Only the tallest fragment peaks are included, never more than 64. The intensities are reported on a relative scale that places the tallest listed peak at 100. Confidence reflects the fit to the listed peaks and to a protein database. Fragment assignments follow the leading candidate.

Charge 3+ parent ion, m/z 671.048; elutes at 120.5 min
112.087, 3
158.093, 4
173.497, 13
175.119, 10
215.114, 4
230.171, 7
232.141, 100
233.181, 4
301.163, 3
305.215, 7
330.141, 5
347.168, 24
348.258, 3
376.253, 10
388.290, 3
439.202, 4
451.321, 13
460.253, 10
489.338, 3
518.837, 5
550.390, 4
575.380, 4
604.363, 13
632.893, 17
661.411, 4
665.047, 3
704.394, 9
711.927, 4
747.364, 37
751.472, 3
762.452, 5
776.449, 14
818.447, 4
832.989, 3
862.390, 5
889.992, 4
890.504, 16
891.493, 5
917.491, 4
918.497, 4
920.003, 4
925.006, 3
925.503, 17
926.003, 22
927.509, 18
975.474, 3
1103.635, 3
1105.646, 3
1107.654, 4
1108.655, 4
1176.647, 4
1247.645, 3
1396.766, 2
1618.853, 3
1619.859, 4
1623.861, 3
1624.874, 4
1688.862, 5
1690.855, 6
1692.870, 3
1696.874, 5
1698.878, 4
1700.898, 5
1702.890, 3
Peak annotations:
m/z 175.119: y1 +R
m/z 232.141: y2 +G
m/z 347.168: y3 +N(deam)
m/z 460.253: y4 +I
m/z 747.364: y7 +GTE
m/z 862.390: y8 +D
m/z 975.474: y9 +L
m/z 704.394: y10^2+ +K(tmtpro)
m/z 818.447: y12^2+ +LD
m/z 376.253: b1 +(tmtpro)-A
m/z 489.338: b2 +L
m/z 604.363: b3 +D
m/z 518.837: b4^2+ +K(tmtpro)
m/z 575.380: b5^2+ +L
m/z 632.893: b6^2+ +D
m/z 711.927: b8^2+ +GT
m/z 776.449: b9^2+ +E
m/z 832.989: b10^2+ +I
m/z 890.504: b11^2+ +N(deam)
m/z 158.093: y1-NH3
m/z 215.114: y2-NH3
m/z 330.141: y3-NH3
m/z 1618.853: y12-NH3
m/z 348.258: a1
m/z 665.047: precursor-H2O^3+
m/z 112.087: R-NH3 immonium
m/z 305.215: whole tag
m/z 1619.859: y12-NH3 isotope
Top candidate: (tmtpro)-ALDK(tmtpro)LDGTEIN(deam)GR
How sure: 0.99
Calculated monoisotopic mass: 2010.1243 Da
Explained intensity: 62%
Cleavages seen: 11 of 12
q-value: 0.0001
Protein: Serine/arginine-rich splicing factor 6 (Srsf6, Q3TWW8)
Organism: Mus musculus
Stretches of unproven order: G7-T8

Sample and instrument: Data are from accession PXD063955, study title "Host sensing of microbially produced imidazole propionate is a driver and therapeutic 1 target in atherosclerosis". The sample material stems from Mus musculus. Proteins were subjected to digestion with trypsin. The instrument in this experiment was Orbitrap Fusion; ions were fragmented by HCD.